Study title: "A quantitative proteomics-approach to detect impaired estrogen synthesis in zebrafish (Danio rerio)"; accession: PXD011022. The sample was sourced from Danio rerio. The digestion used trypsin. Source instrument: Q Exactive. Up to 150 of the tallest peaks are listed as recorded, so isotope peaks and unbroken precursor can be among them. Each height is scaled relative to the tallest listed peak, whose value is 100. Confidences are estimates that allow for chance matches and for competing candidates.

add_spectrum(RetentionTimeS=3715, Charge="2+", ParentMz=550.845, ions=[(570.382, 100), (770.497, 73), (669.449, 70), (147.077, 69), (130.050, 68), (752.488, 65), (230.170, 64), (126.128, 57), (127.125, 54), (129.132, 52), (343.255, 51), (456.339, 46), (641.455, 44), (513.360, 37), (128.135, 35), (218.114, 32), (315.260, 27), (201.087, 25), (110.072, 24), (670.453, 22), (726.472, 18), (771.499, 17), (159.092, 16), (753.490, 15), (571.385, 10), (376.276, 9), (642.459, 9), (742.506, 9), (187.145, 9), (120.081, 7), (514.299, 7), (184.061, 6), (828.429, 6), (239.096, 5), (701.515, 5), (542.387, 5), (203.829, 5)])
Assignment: (tmt)-LLGGVTIAQ
Reliability: confident, 99%
Elemental formula: C47[13C]4H90N11[15N]O14
Calculated mass: 1099.6804 Da
Explained intensity: 84%
Measured neutral mass: 1099.675 Da
Specificity: one end was not made by the enzyme
Order taken from the database: none
Ions assigned: 126.128 tag reporter, 127.125 tag reporter, 128.135 tag reporter, 129.132 tag reporter, 147.077 y1, 201.087 y2-NH3, 218.114 y2, 230.170 intact tag, 315.260 a1, 343.255 b1, 456.339 b2, 513.360 b3, 542.387 a4, 570.382 b4, 571.385 b4 isotope, 641.455 a5, 642.459 a5 isotope, 669.449 b5, 670.453 b5 isotope, 742.506 a6, 752.488 b6-H2O, 753.490 b6-H2O isotope, 770.497 b6, 771.499 b6 isotope